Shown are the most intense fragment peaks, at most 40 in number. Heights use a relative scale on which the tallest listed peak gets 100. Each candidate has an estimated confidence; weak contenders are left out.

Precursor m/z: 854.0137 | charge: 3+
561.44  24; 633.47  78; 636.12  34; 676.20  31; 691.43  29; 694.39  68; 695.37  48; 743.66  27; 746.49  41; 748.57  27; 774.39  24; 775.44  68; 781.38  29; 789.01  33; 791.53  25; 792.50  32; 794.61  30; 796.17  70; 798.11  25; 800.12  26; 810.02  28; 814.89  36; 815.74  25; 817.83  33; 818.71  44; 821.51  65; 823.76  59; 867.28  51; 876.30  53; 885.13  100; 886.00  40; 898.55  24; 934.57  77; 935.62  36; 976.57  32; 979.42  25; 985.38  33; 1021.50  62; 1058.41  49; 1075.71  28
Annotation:
- y4, 633.47
- y5, 746.49
- y7, 934.57
- y8, 1021.50
- y12^2, 743.66
- y15^2, 885.13
- b7, 792.50
- b9, 976.57
- b10, 1075.71
- b7-H2O, 774.39
- prec-H3PO4^3, 821.51
- y7 iso1, 935.62
Ranking:
  QGS(+79.97)PDQVSPVSEM(+15.99)TSTSLY(+79.97)QDK [0.75]
  QGSPDQVS(+79.97)PVSEM(+15.99)TSTSLY(+79.97)QDK [0.05]

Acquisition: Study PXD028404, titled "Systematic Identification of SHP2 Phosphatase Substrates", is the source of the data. The sample originates from Homo sapiens. Cleaved with trypsin. The instrument in this experiment was LTQ Orbitrap Velos; ions were fragmented by CID. The fragment scans are low resolution (about ±0.5 m/z).